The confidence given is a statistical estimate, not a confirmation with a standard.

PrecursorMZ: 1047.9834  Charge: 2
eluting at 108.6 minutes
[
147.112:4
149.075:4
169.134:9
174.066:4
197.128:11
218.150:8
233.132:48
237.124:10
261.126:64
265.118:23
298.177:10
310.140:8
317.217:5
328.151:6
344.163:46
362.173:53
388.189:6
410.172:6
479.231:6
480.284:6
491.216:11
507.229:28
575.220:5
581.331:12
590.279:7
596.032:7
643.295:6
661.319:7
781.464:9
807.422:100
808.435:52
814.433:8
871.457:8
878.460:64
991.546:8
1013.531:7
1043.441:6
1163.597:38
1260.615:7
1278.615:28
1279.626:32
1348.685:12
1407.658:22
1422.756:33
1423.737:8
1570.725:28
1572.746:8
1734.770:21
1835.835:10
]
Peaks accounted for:
147.11,y1
218.15,y2
317.22,y3
480.28,y4
581.33,y5
807.42,y7
878.46,y8
991.55,y9
1163.60,y11
1278.62,y12
1407.66,y13
1570.73,y14
261.13,b2
362.17,b3
1260.62,y12-H2O
197.13,b2-CH4SO
298.18,b3-CH4SO
344.16,b3-H2O
507.23,b4-H2O
233.13,a2
237.12,internal TY-CO
265.12,internal TY
310.14,internal PET-H2O
328.15,internal PET
491.22,internal PETY
590.28,internal PETYV
661.32,internal PETYVA
1279.63,y12 13C
First choice: M[+15.9949]ITYYEDN[+0.9840]GIAPETYVAK - probable
Modified residues: oxidation on M1 and deamidation on N8
Formula: C94H139N19O33S
Monoisotopic mass: 2093.9503 Da
Error: +0.9 ppm
Backbone bonds with an ion: 14 of 17
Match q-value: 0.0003
From protein: LysM domain-containing protein (B9G79_17925, A0A1Z3NCX2)
Protein positions: 250-267
Residues whose order the peaks leave open: M1-I2, N8-G9, P12-E13

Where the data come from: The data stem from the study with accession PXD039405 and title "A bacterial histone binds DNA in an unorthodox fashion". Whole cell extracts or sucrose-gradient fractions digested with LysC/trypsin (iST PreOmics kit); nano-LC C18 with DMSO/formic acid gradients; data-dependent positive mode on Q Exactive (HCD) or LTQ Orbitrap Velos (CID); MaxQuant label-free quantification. The sample: organism: Bdellovibrio bacteriovorus; material: cells; extract: whole cell extract; method: Q Exactive, HCD, 120 min gradient. The proteins were cleaved with trypsin. MS/MS fragmentation: HCD.